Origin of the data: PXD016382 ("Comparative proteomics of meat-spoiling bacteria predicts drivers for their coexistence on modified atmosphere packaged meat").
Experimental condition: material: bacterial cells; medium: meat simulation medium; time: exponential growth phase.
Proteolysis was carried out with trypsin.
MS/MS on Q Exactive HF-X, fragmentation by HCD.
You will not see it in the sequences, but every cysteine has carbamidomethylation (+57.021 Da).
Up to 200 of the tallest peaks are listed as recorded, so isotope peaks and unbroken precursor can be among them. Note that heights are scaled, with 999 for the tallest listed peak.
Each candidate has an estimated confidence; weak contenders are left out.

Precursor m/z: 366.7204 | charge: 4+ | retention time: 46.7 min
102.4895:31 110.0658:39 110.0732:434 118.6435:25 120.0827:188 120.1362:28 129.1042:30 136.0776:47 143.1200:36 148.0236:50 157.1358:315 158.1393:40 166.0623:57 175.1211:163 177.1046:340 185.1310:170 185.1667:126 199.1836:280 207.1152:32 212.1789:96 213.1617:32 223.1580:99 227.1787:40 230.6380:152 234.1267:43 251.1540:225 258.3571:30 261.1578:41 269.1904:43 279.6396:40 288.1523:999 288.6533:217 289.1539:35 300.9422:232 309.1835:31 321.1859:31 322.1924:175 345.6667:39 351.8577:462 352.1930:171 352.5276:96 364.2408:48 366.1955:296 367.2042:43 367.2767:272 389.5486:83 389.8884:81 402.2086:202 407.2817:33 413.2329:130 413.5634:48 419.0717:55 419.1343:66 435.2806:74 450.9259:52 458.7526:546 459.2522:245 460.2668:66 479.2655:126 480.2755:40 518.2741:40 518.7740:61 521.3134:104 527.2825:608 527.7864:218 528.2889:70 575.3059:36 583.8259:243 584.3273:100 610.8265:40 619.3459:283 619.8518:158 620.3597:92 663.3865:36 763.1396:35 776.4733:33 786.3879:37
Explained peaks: 110.0732: Imm-H, 157.1358: int. IA-CO, 158.1393: int. IA-CO isotope, 175.1211: y1, 185.1310: int. IA, 199.1836: a2, 223.1580: int. LH-CO, 227.1787: b2, 230.6380: y3 2+, 251.1540: int. LH, 279.6396: y4-NH3 2+, 288.1523: y4 2+, 288.6533: y4 2+ isotope, 289.1539: y4 2+ 2nd isotope, 322.1924: int. ALH, 345.6667: y5 2+, 351.8577: y8 3+, 352.1930: y8 3+ isotope, 352.5276: y8 3+ 2nd isotope, 364.2408: int. LHL, 389.5486: y9 3+, 402.2086: y6 2+, 413.2329: y10 3+, 413.5634: y10 3+ isotope, 435.2806: int. IALH, 450.9259: y11 3+, 458.7526: y7 2+, 459.2522: y7 2+ isotope, 460.2668: y3, 479.2655: int. HLLD, 518.2741: y8-H2O 2+, 518.7740: y8-NH3 2+, 527.2825: y8 2+, 527.7864: y8 2+ isotope, 528.2889: y8 2+ 2nd isotope, 575.3059: y9-NH3 2+, 583.8259: y9 2+, 584.3273: y9 2+ isotope, 610.8265: y10-NH3 2+, 619.3459: y10 2+, 619.8518: y10 2+ isotope, 786.3879: y6-NH3
Assignment: IIALHLLDDRER (almost certain, 99%)
Formula: C64H110N20O19 | Monoisotopic mass: 1462.8256 Da | Error: +18.3 ppm | Share of listed intensity explained: 73% | Bonds covered: 10 of 11 | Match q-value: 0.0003 | From protein: Peptide deformylase (defB, A0A1D2K9P2) | Neutral mass: 1462.852 Da